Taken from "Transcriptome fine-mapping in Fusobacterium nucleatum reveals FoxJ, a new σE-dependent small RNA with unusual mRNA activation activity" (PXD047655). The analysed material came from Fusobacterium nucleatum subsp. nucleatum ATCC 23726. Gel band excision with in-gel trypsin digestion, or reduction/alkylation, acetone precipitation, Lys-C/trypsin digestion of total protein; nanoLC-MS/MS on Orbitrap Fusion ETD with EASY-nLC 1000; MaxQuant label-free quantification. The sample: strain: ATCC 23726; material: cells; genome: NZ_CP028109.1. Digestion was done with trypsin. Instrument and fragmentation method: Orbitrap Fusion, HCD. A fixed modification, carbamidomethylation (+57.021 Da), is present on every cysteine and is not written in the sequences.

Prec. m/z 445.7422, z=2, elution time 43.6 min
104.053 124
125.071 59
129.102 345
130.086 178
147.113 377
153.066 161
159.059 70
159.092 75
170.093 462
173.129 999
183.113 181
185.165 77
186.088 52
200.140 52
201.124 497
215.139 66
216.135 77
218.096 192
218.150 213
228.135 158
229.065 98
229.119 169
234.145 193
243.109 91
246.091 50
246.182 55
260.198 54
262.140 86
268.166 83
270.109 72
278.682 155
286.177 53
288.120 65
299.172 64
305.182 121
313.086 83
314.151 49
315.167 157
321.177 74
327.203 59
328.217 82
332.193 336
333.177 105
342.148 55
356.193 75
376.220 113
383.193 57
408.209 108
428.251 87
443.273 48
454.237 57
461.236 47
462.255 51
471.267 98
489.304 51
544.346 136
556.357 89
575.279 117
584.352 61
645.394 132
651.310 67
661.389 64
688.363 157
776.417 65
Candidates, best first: {"NMTVINAK": "very high"}
PTMs: none | Monoisotopic mass: 889.4691 Da | Precursor error: +0.8 ppm | Bond coverage: 5 of 7 | Protein match: TonB-dependent receptor plug domain protein (HMPREF0397_0113, D5RA78) | Location: 48-55 | Species: Fusobacterium nucleatum | Measured neutral mass: 889.470 Da
Interpreted peaks: 104.053 = Imm-M | 129.102 = y1-18 | 130.086 = y1-17 | 147.113 = y1 | 200.140 = y2-18 | 201.124 = y2-17 | 218.096 = a2 | 218.150 = y2 | 229.065 = b2-17 | 246.091 = b2 | 299.172 = int(INA) | 315.167 = y3-17 | 327.203 = int(VIN) | 332.193 = y3 | 428.251 = y4-17 | 544.346 = y5 | 645.394 = y6
Probable co-eluting peptide: IDATLAASK/2 at m/z 445.25, with 229.119 = b2 | 234.145 = y2 | 305.182 = y3 | 376.220 = y4 | 489.304 = y5 | 661.389 = y7 | 776.417 = y8